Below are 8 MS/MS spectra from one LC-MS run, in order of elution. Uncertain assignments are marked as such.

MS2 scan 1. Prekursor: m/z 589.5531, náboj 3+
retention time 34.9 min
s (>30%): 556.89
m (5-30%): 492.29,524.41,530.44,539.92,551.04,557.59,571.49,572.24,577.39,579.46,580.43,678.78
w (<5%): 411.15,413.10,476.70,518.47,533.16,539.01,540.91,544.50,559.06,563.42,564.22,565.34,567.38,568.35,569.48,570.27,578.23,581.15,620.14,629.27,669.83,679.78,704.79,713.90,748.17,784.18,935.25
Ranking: no peptide assigned
Precursor neutral mass: 1765.637 Da

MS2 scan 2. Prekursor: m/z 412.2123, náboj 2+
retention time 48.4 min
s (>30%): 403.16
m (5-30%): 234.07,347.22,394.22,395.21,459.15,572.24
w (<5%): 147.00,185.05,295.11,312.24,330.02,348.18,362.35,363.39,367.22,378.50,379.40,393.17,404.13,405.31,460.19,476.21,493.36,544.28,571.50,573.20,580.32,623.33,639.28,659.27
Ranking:
1. EAFEISK 0.95
Mass error: -2.8 ppm
Backbone bonds with an ion: 4 of 6
Precursor neutral mass: 822.410 Da
Annotation: 403.16 (prec-H2O++) | 234.07 (y2) | 347.22 (y3) | 572.24 (b5-H2O) | 459.15 (b4-H2O or y4-NH3) | 476.21 (y4) | 330.02 (b3-H2O) | 312.24 (y5++) | 573.20 (b5-H2O isotope) | 623.33 (y5)

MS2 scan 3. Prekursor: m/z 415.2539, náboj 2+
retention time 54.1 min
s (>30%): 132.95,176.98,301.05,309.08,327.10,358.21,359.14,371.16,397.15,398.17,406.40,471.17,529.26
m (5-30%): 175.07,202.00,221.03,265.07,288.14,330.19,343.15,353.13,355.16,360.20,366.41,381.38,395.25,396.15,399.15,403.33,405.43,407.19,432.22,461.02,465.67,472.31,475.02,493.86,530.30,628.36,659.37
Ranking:
1. GIRSGALR 0.50
Precursor neutral mass: 828.493 Da
Annotation: 406.40 (prec-H2O++) | 327.10 (b3) | 359.14 (y3) | 471.17 (b5) | 309.08 (b3-H2O) | 396.15 (b4-H2O) | 659.37 (y6) | 288.14 (y2) | 175.07 (y1) | 360.20 (y3 isotope) | 330.19 (y6++)

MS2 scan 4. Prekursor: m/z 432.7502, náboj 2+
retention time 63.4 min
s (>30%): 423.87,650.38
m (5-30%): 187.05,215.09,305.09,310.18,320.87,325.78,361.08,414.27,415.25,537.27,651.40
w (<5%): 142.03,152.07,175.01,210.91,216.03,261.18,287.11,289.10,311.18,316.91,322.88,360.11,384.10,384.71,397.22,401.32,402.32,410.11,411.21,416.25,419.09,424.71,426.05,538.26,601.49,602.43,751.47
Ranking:
1. LTLTFNR 0.90
Mass error: -0.8 ppm
Backbone bonds with an ion: 3 of 6
Precursor neutral mass: 863.486 Da
Annotation: 423.87 (prec-H2O++) | 650.38 (y5) | 215.09 (b2) | 537.27 (y4) | 651.40 (y5 isotope) | 310.18 (b3-H2O) | 325.78 (y5++) | 187.05 (a2) | 538.26 (y4 isotope) | 411.21 (b4-H2O) | 289.10 (y2)

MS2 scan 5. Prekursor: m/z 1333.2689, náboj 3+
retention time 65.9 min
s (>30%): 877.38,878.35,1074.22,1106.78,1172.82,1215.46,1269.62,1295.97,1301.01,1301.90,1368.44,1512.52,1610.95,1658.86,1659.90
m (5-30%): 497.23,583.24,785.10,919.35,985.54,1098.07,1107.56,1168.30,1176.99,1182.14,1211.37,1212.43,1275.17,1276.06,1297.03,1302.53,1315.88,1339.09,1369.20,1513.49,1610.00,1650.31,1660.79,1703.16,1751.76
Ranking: unassigned
Precursor neutral mass: 3996.785 Da

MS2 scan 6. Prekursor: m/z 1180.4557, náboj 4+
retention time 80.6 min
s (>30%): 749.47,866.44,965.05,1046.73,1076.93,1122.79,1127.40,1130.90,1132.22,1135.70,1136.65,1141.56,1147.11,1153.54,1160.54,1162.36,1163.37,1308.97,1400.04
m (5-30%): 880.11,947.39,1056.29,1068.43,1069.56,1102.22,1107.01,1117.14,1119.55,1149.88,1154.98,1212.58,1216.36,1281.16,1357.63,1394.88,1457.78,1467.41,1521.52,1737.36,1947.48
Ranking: unidentified
Precursor neutral mass: 4717.794 Da

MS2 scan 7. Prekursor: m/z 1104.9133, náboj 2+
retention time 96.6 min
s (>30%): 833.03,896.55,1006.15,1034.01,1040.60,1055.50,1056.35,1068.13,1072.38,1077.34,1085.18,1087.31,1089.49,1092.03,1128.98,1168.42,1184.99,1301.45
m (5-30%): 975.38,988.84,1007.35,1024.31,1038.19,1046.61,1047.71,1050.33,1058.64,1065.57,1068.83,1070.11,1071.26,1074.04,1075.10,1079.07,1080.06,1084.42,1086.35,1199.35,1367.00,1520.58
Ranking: none found
Precursor neutral mass: 2207.812 Da

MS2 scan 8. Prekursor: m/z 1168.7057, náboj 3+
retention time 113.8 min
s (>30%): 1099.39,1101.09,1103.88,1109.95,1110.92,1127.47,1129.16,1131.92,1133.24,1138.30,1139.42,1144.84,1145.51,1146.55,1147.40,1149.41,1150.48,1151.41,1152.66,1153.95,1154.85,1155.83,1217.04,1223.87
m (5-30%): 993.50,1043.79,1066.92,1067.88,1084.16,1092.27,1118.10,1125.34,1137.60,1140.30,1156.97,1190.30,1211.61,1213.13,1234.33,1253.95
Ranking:
1. SVGLKAKPTKPVTEVLRPVVAKYGLDLGSLLVR 0.35
Precursor neutral mass: 3503.095 Da
Annotation: 1099.39 (y20++)

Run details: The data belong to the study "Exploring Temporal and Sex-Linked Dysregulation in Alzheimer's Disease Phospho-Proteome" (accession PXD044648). In terms of species, the sample is from Mus musculus. Global hippocampal phosphoproteome profiling of the 5XFAD familial Alzheimer's disease mouse model versus wild-type mice across three ages (three, six and nine months) with equal numbers of males and females. These runs belong to the nine-month time point. Sample conditions: material: hippocampus; time: 9 months of age; extract: TiO2-enriched phosphopeptides. Proteins were cut into peptides with trypsin. Which instrument and fragmentation? LTQ Orbitrap Elite and CID. Expect fragment mass errors of up to 0.5 m/z.